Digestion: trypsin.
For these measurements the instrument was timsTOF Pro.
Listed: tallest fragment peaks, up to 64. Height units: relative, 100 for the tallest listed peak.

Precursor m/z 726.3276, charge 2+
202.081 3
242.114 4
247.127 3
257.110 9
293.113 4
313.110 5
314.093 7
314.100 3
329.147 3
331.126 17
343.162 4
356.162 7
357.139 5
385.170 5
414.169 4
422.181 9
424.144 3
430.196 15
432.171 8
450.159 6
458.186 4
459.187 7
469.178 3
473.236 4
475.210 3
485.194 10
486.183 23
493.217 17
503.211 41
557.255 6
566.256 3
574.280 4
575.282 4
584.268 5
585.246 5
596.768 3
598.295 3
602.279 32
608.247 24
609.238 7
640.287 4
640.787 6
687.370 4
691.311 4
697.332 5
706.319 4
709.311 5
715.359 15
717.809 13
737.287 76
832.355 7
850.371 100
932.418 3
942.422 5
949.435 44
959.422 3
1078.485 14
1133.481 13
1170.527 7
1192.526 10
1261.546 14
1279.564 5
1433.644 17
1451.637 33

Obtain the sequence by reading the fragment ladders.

The precursor ion at m/z 726.3276 carries charge 2+, so its neutral mass is 1450.641 Da.

Reading from the C-terminal end, the y series starts at water plus a proton (19.018):
y? 422.181: +403.163 = residues not identified by this step
y? 493.217: +71.036 = A
y? 608.247: +115.030 = D
y? 737.287: +129.040 = E
y? 850.371: +113.084 = L/I
y? 949.435: +99.064 = V
y? 1078.485: +129.050 = E
y? 1192.526: +114.041 = N
y? 1279.564: +87.038 = S
Subtract the last y ion from the whole peptide (MH+): 172.08 = possibly A + T

b-ion series, N-terminus onward, starting at 1.007 (a proton):
b? 503.211: +502.204 = residues not identified by this step
b? 602.279: +99.068 = V
b? 715.359: +113.080 = L/I
b? 959.422: +244.063 = possibly D + E

Reading, N- to C-terminus: [172.08]SNEVLEDA[403.163] (unresolved stretches are given as masses). Each L may be isoleucine.

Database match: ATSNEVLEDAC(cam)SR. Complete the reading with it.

- AT: calculated 172.085, observed 172.08
- C(cam)SR: calculated 403.164, observed 403.163
The peptide's calculated mass is 1450.636 Da.

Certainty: 99%
Fragment assignments:
202.081,internal SN
242.114,b3-H2O
331.126,internal SNE
343.162,internal NEV
356.162,b4-H2O
357.139,b4-NH3
422.181,y3
430.196,internal SNEV
432.171,internal TSNE
475.210,y4-H2O
485.194,b5-H2O
486.183,b5-NH3
493.217,y4
503.211,b5
574.280,a6
584.268,b6-H2O
585.246,b6-NH3
596.768,y10 2+
602.279,b6
608.247,y5
640.287,y11 2+
640.787,y11 2+ M+1
687.370,a7
715.359,b7
717.809,parent-NH3 2+
737.287,y6
832.355,y7-H2O
850.371,y7
932.418,y8-NH3
949.435,y8
959.422,b9
1078.485,y9
1192.526,y10
1261.546,y11-H2O
1279.564,y11
1451.637,parent